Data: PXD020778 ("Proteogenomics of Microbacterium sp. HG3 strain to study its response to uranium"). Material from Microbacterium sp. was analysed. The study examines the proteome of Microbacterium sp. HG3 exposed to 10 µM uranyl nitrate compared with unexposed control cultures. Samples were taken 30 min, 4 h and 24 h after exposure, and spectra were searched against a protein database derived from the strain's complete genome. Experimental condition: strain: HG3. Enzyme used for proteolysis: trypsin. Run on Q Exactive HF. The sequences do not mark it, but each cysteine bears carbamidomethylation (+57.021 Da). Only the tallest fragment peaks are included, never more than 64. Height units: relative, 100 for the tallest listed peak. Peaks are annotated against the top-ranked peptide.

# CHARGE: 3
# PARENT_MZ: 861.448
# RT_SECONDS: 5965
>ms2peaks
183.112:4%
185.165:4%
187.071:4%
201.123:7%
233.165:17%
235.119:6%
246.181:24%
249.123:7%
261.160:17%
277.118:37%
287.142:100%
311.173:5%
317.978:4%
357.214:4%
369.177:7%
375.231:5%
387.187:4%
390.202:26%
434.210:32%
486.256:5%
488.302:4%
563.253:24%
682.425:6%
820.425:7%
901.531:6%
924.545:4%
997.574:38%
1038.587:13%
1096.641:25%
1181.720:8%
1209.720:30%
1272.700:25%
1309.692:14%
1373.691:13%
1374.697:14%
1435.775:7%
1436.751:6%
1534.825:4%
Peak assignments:
246.181 y2
375.231 y3
488.302 y4
901.531 y9
1038.587 y10
1272.700 y12
1435.775 y13
1534.825 y14
287.142 b2
434.210 b3
563.253 b4
357.214 y3-H2O
183.112 internal-TV-H2O
187.071 internal-GE
201.123 internal-TV
233.165 internal-LF-CO
235.119 internal-PH
249.123 internal-FE-CO
261.160 internal-LF
277.118 internal-FE
387.187 internal-VGET
390.202 internal-LFE
Candidate: [+42.0106]-MLFEVGETVVYPHHGAATIIEVK (confidence 99%)
PTMs: acetylation on the N-terminus
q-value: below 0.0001
Observed mass: 2581.322 Da
Stretches of unproven order: M1-L2, V5-V9, P12-H13, G15-I19, V22-K23